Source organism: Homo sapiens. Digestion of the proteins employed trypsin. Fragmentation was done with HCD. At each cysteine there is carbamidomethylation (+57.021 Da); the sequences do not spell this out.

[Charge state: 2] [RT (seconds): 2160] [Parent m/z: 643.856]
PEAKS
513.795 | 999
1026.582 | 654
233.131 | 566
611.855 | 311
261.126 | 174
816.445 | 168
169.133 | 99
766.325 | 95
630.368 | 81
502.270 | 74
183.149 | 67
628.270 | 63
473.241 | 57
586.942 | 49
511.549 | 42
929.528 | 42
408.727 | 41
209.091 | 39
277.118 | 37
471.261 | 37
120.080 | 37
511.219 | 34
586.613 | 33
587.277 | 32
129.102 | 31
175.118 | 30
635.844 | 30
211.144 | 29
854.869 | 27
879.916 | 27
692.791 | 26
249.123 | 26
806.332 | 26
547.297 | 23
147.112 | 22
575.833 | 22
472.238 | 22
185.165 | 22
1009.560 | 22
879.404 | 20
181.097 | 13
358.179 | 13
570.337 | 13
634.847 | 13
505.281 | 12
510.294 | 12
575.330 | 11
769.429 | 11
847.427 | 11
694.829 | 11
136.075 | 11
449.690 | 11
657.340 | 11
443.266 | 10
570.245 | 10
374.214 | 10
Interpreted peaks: y1 175.118; internal IP-CO 183.149; internal IP 211.144; a2 233.131; b2 261.126; b3 358.179; y3 374.214; y6^2 408.727; a4 443.266; b4 471.261; y4 502.270; y8-NH3^2 505.281; y8^2 513.795; y9^2 570.337; precursor-CH4SO^2 611.855; y5 630.368; precursor-H2O^2 634.847; b5 657.340; y6 816.445; y7 929.528; y8-NH3 1009.560; y8 1026.582
Best hit: M[Oxidation]IPIWKQQAR
Conf.: very high, 99%
Modifications: oxidation on M1
Molecular formula: C58H95N17O14S
Theoretical neutral mass: 1285.6965 Da
Share of listed intensity explained: 76%
Protein match: Protein N-terminal glutamine amidohydrolase (NTAQ1, Q96HA8)